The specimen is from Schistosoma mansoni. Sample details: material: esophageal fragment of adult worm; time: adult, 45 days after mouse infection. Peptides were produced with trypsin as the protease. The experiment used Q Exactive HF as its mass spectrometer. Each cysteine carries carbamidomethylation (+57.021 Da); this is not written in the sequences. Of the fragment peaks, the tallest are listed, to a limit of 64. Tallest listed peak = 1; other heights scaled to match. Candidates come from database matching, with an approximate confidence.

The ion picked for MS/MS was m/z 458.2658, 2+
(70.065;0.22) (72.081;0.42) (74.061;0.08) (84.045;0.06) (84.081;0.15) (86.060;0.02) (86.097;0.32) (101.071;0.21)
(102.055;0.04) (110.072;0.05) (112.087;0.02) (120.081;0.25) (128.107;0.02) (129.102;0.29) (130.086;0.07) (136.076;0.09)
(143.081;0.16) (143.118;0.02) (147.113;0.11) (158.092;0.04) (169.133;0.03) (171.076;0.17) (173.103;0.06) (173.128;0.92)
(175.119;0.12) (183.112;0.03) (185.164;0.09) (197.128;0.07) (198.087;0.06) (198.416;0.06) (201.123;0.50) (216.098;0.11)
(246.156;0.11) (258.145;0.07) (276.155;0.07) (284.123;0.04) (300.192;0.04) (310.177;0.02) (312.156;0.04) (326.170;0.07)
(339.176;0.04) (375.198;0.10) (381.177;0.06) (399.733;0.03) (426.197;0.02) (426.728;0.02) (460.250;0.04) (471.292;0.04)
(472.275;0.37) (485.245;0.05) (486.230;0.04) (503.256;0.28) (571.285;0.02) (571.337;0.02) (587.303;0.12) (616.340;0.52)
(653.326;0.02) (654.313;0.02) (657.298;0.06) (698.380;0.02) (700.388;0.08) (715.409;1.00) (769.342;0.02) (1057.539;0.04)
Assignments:
y1+: 175.119
y2+: 246.156
y3+: 375.198
y4+: 503.256
y5+: 616.340
y6+: 715.409
b2+: 201.123
b3+: 300.192
y1-NH3+: 158.092
y4-H2O+: 485.245
y4-NH3+: 486.230
y6-NH3+: 698.380
b2-H2O+: 183.112
a1+: 74.061
a2+: 173.128
immonium V: 72.081
immonium E-H2O: 84.045
immonium L/I: 86.097
immonium Q: 101.071
immonium E: 102.055
immonium R-NH3: 112.087
Proposed peptide: TVVLQEAR (prob. 0.99)
PTMs: none
Calculated mass: 914.5185 Da
Mass error: -1.6 ppm
Intensity explained: 59%
Bonds covered: 6 of 7
Protein match: Coatomer subunit gamma (G4V6J3)
Species: Schistosoma mansoni